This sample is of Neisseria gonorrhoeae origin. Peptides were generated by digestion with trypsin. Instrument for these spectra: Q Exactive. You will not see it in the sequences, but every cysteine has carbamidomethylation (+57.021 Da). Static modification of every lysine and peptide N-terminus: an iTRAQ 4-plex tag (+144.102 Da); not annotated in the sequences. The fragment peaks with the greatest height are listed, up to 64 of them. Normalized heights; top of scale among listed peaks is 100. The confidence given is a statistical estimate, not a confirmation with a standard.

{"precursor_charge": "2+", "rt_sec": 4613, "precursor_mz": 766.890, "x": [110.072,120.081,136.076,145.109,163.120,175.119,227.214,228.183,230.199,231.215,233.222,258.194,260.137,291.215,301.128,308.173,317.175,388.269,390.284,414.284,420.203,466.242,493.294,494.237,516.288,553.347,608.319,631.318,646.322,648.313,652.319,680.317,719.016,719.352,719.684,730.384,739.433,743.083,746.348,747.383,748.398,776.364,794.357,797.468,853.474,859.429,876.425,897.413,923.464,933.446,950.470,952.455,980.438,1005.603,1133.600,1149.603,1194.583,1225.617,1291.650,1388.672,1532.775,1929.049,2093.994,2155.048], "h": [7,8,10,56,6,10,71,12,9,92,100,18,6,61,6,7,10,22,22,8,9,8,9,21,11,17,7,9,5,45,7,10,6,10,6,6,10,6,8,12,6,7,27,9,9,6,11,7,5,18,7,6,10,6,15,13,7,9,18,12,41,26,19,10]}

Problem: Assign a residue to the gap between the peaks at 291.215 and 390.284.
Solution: For a gap of 99.069, the match is valine (V), with residue mass 99.068.

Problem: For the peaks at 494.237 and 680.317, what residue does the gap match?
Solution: The residue mass of tryptophan (W) is 186.079, which matches the gap of 186.080.

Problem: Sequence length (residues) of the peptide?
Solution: Its length is 9 residues.

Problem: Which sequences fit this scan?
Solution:
1. YGEWNWYVK, 0.99

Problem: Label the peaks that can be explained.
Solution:
- 291.215: y_1
- 390.284: y_2
- 553.347: y_3
- 739.433: y_4
- 853.474: y_5
- 1225.617: y_8
- 308.173: b_1
- 494.237: b_3
- 680.317: b_4
- 794.357: b_5
- 980.438: b_6
- 466.242: a_3
- 652.319: a_4
- 1532.775: p
- 136.076: imm(Y)
- 145.109: cleaved tag
Probable co-eluting peptide: LIPLEANKPLSLDDAMK (3+), giving y_3 493.294, y_4 608.319, y_7 923.464, y_9 1133.600